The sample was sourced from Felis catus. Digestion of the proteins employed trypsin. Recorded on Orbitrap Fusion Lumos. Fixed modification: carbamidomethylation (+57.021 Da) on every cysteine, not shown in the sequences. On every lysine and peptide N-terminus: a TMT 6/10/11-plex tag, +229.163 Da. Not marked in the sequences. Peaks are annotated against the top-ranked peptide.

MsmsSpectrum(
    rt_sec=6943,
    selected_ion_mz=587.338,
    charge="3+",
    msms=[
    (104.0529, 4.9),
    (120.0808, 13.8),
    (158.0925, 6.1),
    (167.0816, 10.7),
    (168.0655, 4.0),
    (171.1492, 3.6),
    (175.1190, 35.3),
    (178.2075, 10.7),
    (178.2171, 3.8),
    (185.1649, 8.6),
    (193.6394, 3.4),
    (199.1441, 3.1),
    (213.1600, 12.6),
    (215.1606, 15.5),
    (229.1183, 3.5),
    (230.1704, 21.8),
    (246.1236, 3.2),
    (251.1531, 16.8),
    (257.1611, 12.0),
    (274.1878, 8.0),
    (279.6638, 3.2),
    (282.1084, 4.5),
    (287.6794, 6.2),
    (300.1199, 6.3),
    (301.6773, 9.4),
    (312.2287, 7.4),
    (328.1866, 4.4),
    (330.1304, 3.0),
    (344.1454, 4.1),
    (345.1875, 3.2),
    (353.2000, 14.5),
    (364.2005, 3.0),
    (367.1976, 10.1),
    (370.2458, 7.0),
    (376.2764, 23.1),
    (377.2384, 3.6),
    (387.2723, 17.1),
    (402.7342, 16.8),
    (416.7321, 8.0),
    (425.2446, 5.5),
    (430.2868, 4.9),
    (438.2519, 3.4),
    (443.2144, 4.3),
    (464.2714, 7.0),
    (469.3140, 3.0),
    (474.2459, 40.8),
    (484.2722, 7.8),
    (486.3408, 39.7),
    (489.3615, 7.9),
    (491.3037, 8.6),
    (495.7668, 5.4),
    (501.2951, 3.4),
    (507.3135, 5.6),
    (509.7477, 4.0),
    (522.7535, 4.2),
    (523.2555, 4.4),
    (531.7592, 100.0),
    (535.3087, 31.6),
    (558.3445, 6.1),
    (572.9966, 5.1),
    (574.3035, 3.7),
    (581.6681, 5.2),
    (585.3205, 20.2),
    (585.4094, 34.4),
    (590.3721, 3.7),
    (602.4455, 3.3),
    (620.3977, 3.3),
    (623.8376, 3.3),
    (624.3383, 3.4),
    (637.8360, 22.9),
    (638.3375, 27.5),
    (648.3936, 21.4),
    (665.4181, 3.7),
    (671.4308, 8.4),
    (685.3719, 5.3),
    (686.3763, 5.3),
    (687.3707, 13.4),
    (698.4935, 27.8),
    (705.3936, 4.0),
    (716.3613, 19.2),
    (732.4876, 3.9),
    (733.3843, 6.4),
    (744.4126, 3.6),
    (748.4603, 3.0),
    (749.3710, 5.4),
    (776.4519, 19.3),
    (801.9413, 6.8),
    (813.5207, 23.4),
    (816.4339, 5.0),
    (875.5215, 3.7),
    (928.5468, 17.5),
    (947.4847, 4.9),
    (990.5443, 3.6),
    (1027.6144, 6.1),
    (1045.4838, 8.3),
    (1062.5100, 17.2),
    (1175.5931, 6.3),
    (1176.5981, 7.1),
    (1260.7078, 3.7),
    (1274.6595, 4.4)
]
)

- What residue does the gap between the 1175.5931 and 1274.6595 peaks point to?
  Here the gap is 99.0664, a match for valine (V) with its residue mass of 99.0684.

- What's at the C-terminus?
  Arginine (R)

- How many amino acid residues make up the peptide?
  13 residues.

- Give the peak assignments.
  y1	175.1190
y2	274.1878
y3	387.2723
y4	486.3408
y5	585.4094
y6	698.4935
y7	813.5207
y8	928.5468
y9	1027.6144
b1^2	193.6394
b2	501.2951
b2^2	251.1531
b3^2	301.6773
b4	733.3843
b4^2	367.1976
b5^2	416.7321
b6	947.4847
b6^2	474.2459
b7	1062.5100
b7^2	531.7592
b8	1175.5931
b9	1274.6595
b9^2	637.8360
b10^2	687.3707
y1-17	158.0925
y2-17	257.1611
y3-17	370.2458
y4-17	469.3140
b2-17	484.2722
b3-17	585.3205
b4-17	716.3613
b7-17	1045.4838
b7-18^2	522.7535
a4	705.3936
int VV-28	171.1492
int LV-28	185.1649
int VV	199.1441
int LV	213.1600
int DL	229.1183
int LVV	312.2287
int DLV	328.1866
int VDD	330.1304
int DDL	344.1454
int VDDL	443.2144
Imm-M	104.0529
cleaved tag	230.1704
b7-18^2 iso1	523.2555
b9^2 iso1	638.3375
b8 iso1	1176.5981

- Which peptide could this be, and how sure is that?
  RDTMVDDLVVLVR [confident, 99%]

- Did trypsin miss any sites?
  1, located after R1.